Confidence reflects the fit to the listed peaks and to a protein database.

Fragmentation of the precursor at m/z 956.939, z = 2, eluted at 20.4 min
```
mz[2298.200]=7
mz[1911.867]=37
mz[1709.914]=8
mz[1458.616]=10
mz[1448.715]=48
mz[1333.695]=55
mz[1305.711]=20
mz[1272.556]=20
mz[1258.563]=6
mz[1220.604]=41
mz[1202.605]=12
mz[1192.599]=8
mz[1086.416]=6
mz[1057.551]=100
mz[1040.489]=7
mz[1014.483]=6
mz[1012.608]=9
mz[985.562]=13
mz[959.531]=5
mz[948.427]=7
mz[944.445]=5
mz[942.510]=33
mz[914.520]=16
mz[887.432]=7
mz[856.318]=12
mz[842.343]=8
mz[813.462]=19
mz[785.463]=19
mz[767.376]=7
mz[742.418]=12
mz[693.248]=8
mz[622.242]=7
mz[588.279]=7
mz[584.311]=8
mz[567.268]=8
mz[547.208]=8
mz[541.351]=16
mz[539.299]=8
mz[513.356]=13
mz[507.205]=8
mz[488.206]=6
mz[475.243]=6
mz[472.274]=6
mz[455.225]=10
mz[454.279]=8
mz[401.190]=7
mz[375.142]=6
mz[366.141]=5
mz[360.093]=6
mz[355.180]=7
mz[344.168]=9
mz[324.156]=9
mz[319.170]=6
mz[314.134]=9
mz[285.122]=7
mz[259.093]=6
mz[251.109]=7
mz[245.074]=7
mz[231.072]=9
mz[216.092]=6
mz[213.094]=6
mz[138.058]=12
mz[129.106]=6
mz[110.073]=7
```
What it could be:
1. AVRTLSNAEDYLDDEDS, 0.99
Monoisotopic mass: 1911.8334 Da
Backbone bonds with an ion: 8 of 16
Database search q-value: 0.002
Measured neutral mass: 1911.863 Da
Order not shown by the fragments: A1-L5, S6-N7, D14-S17
Assignments:
693.248: y6
856.318: y7
541.351: b5
742.418: b7
813.462: b8
942.510: b9
1057.551: b10
1220.604: b11
1333.695: b12
1448.715: b13
1040.489: b10-NH3
1202.605: b11-H2O
513.356: a5
785.463: a8
914.520: a9
1192.599: a11
948.427: precursor-NH3^2

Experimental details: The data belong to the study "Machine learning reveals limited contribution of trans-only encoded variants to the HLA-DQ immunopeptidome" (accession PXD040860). The material is from Homo sapiens. Conditions of this sample: run type: fraction series; strain: IHW09063; material: HLA-homozygous B lymphoblastoid cells; medium: RPMI with 15% fetal bovine serum and sodium pyruvate; extract: HLA-DQ-bound peptides (SPVL3 antibody affinity eluate); fraction: RP-HPLC fraction 20. These are peptides measured without any protease digest. Data acquired on TripleTOF 5600.